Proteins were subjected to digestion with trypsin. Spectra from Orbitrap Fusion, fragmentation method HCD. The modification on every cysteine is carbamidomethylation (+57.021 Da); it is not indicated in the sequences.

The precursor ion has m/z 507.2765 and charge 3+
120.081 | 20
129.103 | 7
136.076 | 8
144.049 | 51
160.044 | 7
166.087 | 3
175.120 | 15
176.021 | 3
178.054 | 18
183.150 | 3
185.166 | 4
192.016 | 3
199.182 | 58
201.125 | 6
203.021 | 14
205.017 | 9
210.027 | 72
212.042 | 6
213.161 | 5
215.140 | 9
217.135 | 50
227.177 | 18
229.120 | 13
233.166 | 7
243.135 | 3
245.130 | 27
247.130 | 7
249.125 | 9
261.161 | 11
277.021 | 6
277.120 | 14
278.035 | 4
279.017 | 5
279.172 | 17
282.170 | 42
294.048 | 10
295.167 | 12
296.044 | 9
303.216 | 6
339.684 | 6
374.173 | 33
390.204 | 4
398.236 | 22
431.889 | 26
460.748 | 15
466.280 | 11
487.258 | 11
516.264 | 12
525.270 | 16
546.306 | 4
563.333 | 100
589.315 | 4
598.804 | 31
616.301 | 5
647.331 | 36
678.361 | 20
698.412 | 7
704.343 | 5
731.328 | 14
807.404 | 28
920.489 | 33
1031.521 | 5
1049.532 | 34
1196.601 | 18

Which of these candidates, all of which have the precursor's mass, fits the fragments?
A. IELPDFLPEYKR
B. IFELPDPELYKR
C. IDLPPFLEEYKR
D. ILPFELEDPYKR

Choose D, ILPFELEDPYKR. Matched b and y ions stand at 4 for A, 7 for B, 4 for C and 16 for D.

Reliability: confident
Fragment matches: 175.120 y1 | 303.216 y2 | 466.280 y3 | 563.333 y4 | 282.170 y4(2+) | 678.361 y5 | 339.684 y5(2+) | 807.404 y6 | 920.489 y7 | 460.748 y7(2+) | 1049.532 y8 | 525.270 y8(2+) | 1196.601 y9 | 598.804 y9(2+) | 647.331 y10(2+) | 431.889 y10(3+) | 227.177 b2 | 546.306 y4-NH3 | 1031.521 y8-H2O | 516.264 y8-H2O(2+) | 199.182 a2 | 215.140 internal-EL-CO | 217.135 internal-PF-CO | 243.135 internal-EL | 245.130 internal-PF | 249.125 internal-FE-CO | 277.120 internal-FE | 374.173 internal-PFE | 390.204 internal-FEL | 487.258 internal-LPFE | 616.301 internal-PFELE | 731.328 internal-PFELED | 120.081 immonium F | 136.076 immonium Y